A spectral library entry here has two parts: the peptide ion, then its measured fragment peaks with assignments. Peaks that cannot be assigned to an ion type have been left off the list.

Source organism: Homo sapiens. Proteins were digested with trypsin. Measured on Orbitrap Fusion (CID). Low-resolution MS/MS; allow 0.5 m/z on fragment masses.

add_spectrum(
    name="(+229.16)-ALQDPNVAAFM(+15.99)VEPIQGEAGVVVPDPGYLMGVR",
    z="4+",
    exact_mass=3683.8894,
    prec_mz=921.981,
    peaks=[(542.33,3,"b3"),(555.49,17,"b9^2"),(795.29,25,"y7"),(816.60,24,"b13^2"),(829.91,5,"y16^2"),(851.46,7,"b6-17"),(852.33,4,"b6-17+i"),(868.43,3,"b6"),(950.54,15,"b7-17"),(951.40,8,"b7-17+i"),(967.54,10,"b7"),(968.53,7,"b7+i"),(1007.56,4,"y9"),(1038.59,14,"b8"),(1039.56,8,"b8+i"),(1092.35,18,"y21^2"),(1104.54,100,"y10"),(1105.57,76,"y10+i"),(1109.63,17,"b9"),(1110.65,7,"b9+i"),(1142.92,9,"b20^2"),(1203.66,18,"y11"),(1204.64,15,"y11+i"),(1256.74,8,"b10"),(1257.72,6,"b10+i"),(1302.64,11,"y12"),(1502.79,3,"b12"),(1503.80,2,"b12+i"),(1631.78,4,"b13"),(1632.77,4,"b13+i")]
)
ID confidence: almost certain

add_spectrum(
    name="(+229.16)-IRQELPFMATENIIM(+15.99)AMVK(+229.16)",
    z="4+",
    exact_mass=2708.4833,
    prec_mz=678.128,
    peaks=[(376.25,93,"y1"),(377.22,18,"y1+i"),(412.77,7,"y5^2"),(457.30,7,"y2-18"),(475.32,100,"y2"),(476.33,17,"y2+i"),(606.34,15,"y3"),(738.41,17,"b4-18"),(739.23,8,"b4-18+i"),(830.82,32,"b12^2"),(887.40,98,"b13^2"),(937.62,6,"y6"),(944.00,69,"b14^2"),(1052.84,48,"b16^2")]
)
ID confidence: almost certain

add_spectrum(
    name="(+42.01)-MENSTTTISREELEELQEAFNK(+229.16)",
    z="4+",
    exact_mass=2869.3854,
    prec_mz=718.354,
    peaks=[(319.30,15,"y3^2"),(376.24,35,"y1"),(377.21,5,"y1+i"),(473.22,14,"y2-17"),(474.12,6,"y2-17+i"),(483.31,10,"y6^2"),(490.36,100,"y2"),(491.36,17,"y2+i"),(504.21,12,"b4"),(539.87,11,"y7^2"),(587.17,8,"b5-18"),(620.37,15,"y3-17"),(622.32,9,"y13^3"),(637.43,82,"y3"),(638.43,27,"y3+i"),(647.07,15,"b11^2"),(651.23,15,"y14^3"),(669.12,51,"y9^2"),(708.40,15,"y4"),(756.29,5,"y17^3"),(768.33,41,"b13^2"),(823.49,5,"b14-18^2"),(832.67,32,"b14^2"),(857.17,30,"y20^3"),(897.12,18,"b15^2"),(900.22,78,"y21^3"),(1007.44,9,"b9"),(1163.58,8,"b10"),(1164.63,5,"b10+i"),(1421.63,5,"b12"),(1422.66,5,"b12+i")]
)
ID confidence: almost certain